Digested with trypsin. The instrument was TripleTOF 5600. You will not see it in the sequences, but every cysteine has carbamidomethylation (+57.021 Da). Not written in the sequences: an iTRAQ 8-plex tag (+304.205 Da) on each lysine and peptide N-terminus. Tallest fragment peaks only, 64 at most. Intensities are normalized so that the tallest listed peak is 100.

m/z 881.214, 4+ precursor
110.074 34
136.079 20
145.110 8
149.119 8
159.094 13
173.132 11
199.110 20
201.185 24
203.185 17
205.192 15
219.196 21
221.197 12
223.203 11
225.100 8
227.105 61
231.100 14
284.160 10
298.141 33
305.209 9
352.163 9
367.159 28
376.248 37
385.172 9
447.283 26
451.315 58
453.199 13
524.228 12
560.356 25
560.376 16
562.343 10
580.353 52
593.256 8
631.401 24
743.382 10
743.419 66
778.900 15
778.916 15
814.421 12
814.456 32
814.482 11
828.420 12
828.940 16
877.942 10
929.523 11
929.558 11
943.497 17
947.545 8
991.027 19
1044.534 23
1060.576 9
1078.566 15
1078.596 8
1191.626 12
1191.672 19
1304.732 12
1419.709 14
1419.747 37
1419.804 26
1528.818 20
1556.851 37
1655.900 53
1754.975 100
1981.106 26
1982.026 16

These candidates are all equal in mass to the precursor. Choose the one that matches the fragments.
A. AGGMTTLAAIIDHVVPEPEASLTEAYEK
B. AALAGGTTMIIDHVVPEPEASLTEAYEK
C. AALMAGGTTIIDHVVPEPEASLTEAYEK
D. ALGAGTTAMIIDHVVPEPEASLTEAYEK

The answer is B. b and y ions with a match: 17 for A, 21 for B, 19 for C and 18 for D.

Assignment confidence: 99%
Ions assigned: tag ion (305.209), b1+ (376.248), int(PEAS) (385.172), b2+ (447.283), y1+ (451.315), int(PEPEA) (524.228), b3+ (560.376), y2-H2O+ (562.343), y2+ (580.353), b4+ (631.401), y3+ (743.419), b13++ (778.916), y4+ (814.456), b8-H2O+ (929.523), y5+ (943.497), b8+ (947.545), b17++ (991.027), y6+ (1044.534), b9-H2O+ (1060.576), b9+ (1078.596), b10+ (1191.672), b11+ (1304.732), b12+ (1419.804), b13+ (1556.851), b14+ (1655.900), b15+ (1754.975), b17+ (1981.106)